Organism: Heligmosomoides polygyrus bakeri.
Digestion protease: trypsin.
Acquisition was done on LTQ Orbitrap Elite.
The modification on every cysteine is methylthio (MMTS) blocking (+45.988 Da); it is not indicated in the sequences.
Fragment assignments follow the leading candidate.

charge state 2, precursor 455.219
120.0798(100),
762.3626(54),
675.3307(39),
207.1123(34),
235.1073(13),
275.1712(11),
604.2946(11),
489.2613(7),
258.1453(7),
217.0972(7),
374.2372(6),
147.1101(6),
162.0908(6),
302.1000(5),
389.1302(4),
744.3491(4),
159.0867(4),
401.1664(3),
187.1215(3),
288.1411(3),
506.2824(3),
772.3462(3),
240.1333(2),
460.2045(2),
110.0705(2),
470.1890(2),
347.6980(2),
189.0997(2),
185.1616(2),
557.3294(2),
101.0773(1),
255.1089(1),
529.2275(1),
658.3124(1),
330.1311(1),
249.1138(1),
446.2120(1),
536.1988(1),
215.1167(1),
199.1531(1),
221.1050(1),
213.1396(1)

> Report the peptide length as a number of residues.
Length: 8 residues.

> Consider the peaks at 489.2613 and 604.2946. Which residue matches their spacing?
The separation is 115.0333, consistent with aspartate (D) at residue mass 115.0269.

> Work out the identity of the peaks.
* 120.08 = immonium F
* 147.11 = y1
* 207.11 = a2
* 217.10 = b2-H2O
* 235.11 = b2
* 258.15 = y2-NH3
* 275.17 = y2
* 302.10 = int. ADD
* 330.13 = int. DDV
* 374.24 = y3
* 389.13 = int. SADD
* 401.17 = int. ADDV
* 446.21 = precursor-H2O(2+)
* 489.26 = y4
* 536.20 = b5
* 604.29 = y5
* 675.33 = y6
* 744.35 = y7-H2O
* 762.36 = y7

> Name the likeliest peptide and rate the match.
* FSADDVQK (99%)

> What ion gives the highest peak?
The peak at m/z 120.0798 is the ion immonium F, which here means the immonium ion of phenylalanine.

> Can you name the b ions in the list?
b2 and b5.